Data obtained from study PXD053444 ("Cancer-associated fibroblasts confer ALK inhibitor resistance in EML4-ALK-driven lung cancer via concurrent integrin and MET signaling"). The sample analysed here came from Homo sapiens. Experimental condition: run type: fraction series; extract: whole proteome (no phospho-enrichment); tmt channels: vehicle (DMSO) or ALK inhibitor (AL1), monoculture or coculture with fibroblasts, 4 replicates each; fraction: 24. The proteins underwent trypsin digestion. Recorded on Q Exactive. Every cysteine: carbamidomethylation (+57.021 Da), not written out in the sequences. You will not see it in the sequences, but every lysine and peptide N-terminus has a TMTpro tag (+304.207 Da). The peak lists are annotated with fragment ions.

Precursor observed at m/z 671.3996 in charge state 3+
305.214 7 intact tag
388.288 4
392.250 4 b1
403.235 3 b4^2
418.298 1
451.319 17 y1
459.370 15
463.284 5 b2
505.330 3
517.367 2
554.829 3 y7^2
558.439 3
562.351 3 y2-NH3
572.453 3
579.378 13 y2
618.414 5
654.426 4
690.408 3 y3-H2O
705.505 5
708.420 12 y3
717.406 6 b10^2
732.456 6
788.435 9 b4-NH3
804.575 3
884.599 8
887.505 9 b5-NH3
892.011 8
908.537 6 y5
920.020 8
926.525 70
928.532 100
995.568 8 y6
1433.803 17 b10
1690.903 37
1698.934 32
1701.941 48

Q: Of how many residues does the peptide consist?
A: 12 residues in total.

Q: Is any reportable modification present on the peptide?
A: Nope.

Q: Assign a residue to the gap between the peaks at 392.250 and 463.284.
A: Observed 71.034, residue mass 71.037, matched to alanine (A).

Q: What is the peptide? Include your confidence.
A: SAWRVISSIEQK - 0.99

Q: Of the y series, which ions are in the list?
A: y1, y2, y3, y5, y6 and y7.

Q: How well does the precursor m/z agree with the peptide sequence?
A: The deviation from the calculated m/z of 671.3977 is +2.9 ppm.